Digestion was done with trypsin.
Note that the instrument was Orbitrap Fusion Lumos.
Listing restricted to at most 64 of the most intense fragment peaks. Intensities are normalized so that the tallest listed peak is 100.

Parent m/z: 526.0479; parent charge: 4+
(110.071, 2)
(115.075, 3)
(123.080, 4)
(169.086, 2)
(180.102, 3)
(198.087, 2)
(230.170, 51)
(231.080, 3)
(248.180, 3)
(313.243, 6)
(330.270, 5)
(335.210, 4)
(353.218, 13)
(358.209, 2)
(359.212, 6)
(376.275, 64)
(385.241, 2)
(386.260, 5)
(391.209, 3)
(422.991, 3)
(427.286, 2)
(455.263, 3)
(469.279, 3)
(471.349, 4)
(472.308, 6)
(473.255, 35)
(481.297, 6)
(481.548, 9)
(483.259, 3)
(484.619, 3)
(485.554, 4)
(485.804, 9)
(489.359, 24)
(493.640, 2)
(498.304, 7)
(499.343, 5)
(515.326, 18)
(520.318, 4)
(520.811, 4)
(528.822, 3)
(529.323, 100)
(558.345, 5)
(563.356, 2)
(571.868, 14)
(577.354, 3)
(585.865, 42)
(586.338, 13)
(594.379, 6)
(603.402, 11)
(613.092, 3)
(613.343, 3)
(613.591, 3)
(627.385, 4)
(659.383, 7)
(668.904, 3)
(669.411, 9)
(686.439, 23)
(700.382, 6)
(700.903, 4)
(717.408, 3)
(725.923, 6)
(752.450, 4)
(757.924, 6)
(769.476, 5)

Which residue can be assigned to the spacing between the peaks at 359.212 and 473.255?
A gap of 114.043 fits asparagine (N), residue mass 114.043.

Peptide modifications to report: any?
Yes. Present: a TMT 6/10/11-plex tag on the N-terminus, a TMT 6/10/11-plex tag on K5, oxidation on M7, phosphorylation on T8 and a TMT 6/10/11-plex tag on K11.

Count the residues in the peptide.
Peptide length = 11 residues.

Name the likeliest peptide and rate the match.
(tmt)-ENLNK(tmt)LM(ox)T(ph)NLK(tmt)
How sure: secure, 99%

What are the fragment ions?
529.32 b5++, 376.28 y1, 230.17 tag ion, 585.87 b6++, 473.26 b2, 489.36 y2, 686.44 y4-H3PO4, 586.34 b3, 603.40 y3, 659.38 b7++, 757.92 b9-H3PO4++, 700.38 b4, 472.31 int(NK(tmt)), 359.21 b1, 558.35 a3, 700.90 b8-H3PO4++, 520.81 b5-NH3++, 520.32 b5-H2O++, 471.35 y2-H2O, 577.35 b6-NH3++

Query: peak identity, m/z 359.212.
That peak, m/z 359.212, is b1: the first residue (E), charge 1+.

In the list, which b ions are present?
b1, b2, b3, b4, b5, b6 and b7.